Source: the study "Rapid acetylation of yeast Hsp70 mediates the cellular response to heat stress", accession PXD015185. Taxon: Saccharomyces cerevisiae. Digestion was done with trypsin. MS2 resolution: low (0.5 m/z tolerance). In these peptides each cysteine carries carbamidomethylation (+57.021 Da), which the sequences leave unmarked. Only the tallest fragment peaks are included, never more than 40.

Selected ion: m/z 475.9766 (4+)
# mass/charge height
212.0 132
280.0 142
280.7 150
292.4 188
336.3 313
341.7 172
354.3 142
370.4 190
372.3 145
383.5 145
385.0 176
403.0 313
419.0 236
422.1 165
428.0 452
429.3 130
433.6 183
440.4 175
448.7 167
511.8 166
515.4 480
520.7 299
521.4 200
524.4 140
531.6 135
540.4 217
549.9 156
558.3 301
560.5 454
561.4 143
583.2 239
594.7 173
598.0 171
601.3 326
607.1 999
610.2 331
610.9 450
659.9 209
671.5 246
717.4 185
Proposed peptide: TKTHDVGDEGGN[Deamidated]ESTKPK, 90%
Formula: C77H125N23O33 | Theoretical neutral mass: 1899.8810 Da | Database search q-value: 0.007 | Source protein: Serine/threonine-protein kinase PTK2/STK2 (PTK2, P47116) | Taxon: Saccharomyces cerevisiae
Ions assigned: 212.0 b2-H2O, 280.7 y5^2, 292.4 b5^2, 341.7 b6^2 or b10-H2O^3, 354.3 y3-H2O, 370.4 b7^2, 372.3 y3, 403.0 y7^2, 428.0 b8^2, 520.7 b10^2, 524.4 y10^2 or y15^3, 540.4 b11-H2O^2, 558.3 y16^3, 560.5 y5, 561.4 y5 isotope, 583.2 b5, 607.1 b12^2, 610.2 y12^2, 659.9 y13^2, 671.5 b13^2, 717.4 y14^2